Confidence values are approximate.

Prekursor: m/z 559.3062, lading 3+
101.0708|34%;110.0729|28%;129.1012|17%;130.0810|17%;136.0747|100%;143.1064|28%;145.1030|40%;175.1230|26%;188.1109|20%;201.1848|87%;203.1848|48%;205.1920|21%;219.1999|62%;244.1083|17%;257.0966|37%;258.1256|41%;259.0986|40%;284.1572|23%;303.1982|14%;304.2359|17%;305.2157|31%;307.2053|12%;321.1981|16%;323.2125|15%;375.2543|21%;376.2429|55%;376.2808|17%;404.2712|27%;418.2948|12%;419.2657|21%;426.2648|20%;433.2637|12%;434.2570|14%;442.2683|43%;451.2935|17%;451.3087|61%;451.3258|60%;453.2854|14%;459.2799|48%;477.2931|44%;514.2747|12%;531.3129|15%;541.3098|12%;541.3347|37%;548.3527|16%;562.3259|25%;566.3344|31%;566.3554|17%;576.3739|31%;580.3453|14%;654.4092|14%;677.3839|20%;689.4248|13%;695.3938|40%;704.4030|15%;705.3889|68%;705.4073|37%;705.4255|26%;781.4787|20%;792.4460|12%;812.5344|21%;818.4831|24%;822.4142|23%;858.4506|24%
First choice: (itraq8)-ATVELYEDK(itraq8) (0.99)
PTMs: an iTRAQ 8-plex tag on the N-terminus and an iTRAQ 8-plex tag on K9; Calculated monoisotopic mass: 1674.9290 Da; Precursor mass error: -19.2 ppm; Matched intensity: 27%; Bond coverage: 8 of 8; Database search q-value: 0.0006; Protein: Protein-serine/threonine kinase (Pdk3, A6IPZ9); Position in protein: 255-263; Neutral mass: 1674.897 Da
Annotated peaks: 136.0747: immonium Y, 376.2429: b1, 451.3258: y1, 459.2799: b2-H2O, 477.2931: b2, 566.3554: y2, 576.3739: b3, 677.3839: y3-H2O, 695.3938: y3, 705.4073: b4, 818.4831: b5, 858.4506: y4

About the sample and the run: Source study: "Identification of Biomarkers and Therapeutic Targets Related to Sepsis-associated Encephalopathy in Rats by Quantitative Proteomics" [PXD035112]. The sample originates from Rattus norvegicus. Conditions of this sample: strain: Sprague-Dawley; material: whole brain tissue; time: 24 h after surgery; mixed groups: cecal ligation and puncture sepsis and sham surgery. Digestion protease: trypsin. Run on TripleTOF 5600.